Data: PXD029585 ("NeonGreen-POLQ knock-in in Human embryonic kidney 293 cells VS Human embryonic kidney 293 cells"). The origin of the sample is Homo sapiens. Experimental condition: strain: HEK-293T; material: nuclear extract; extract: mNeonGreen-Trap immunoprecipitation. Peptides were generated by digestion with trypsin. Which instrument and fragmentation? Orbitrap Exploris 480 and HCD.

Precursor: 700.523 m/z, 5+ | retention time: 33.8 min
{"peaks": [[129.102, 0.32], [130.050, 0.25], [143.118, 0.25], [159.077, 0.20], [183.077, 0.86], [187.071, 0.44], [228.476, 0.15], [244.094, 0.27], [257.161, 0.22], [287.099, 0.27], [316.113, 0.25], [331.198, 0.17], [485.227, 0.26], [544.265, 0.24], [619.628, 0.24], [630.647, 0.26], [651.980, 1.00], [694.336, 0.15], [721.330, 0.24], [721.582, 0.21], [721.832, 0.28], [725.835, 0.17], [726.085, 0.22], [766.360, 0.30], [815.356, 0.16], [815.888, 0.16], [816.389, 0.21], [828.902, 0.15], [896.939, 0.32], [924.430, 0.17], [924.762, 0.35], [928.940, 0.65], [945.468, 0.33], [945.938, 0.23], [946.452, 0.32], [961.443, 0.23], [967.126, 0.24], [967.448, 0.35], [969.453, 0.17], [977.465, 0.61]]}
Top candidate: [Acetyl]-SADGGGIQDTQDKETPPEVPDRGHPHQEM[Oxidation]PSK
Match confidence: 90%
Explained intensity: 68% | Bond coverage: 9 of 31 | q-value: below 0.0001 | Species: Homo sapiens | Residues the ladder does not order: A2-D3, G4-Q8, D9-T15, P17-E18, P20-H24, P25-M29, P30-K32
Explained peaks:
129.10	y1-H2O
130.05	b1
159.08	internal AD-CO
183.08	b2-H2O
187.07	internal AD
244.09	internal QD
287.10	internal DGGG
316.11	b3
331.20	y3
485.23	y8++
544.27	y14+++
619.63	y16+++
651.98	y17+++
766.36	y13++
815.89	y14++
816.39	y14++ M+1
896.94	y16-CH4SO++
924.43	y24+++
924.76	y24+++ M+1
928.94	y16++
945.47	y17-CH4SO++
969.45	y8
977.47	y17++